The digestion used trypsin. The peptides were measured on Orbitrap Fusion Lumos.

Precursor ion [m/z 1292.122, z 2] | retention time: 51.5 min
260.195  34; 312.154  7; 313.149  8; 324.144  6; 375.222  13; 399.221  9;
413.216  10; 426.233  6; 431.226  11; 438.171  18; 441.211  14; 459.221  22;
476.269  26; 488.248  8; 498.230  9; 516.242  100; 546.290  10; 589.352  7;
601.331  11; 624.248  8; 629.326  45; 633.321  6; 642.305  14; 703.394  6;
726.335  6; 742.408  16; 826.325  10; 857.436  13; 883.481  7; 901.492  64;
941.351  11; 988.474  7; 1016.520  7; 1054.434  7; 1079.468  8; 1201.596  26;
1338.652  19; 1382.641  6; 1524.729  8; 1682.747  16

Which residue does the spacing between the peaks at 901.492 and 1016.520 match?
The gap amounts to 115.028; the matching residue is aspartate (D) at residue mass 115.027.

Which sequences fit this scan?
[-17.0265]-QLSFGLLDMAWHGQDPTNITDLK
Confidence in the match: almost certain
Lower-ranked matches: none in contention

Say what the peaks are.
- 516.242: b5
- 901.492: y8
- 629.326: b6
- 260.195: y2
- 476.269: y4
- 1201.596: y11
- 459.221: b4
- 1338.652: y12
- 438.171: HGQD internal
- 1682.747: b15
- 742.408: b7
- 441.211: b4-18
- 642.305: PTNITD internal
- 857.436: b8
- 375.222: y3
- 431.226: a4
- 601.331: a6
- 399.221: GLLD internal
- 498.230: b5-18
- 1524.729: y13
- 488.248: a5
- 313.149: PTN internal
- 1016.520: y9
- 312.154: b3
- 589.352: y5
- 988.474: b9
- 883.481: y8-18
- 703.394: y6
- 324.144: WH internal
- 426.233: PTNI internal
- 1382.641: b12

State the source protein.
Peptidase family M3 Oligopeptidase A (Fjoh_0429, A5FMU9), residues 548 to 570.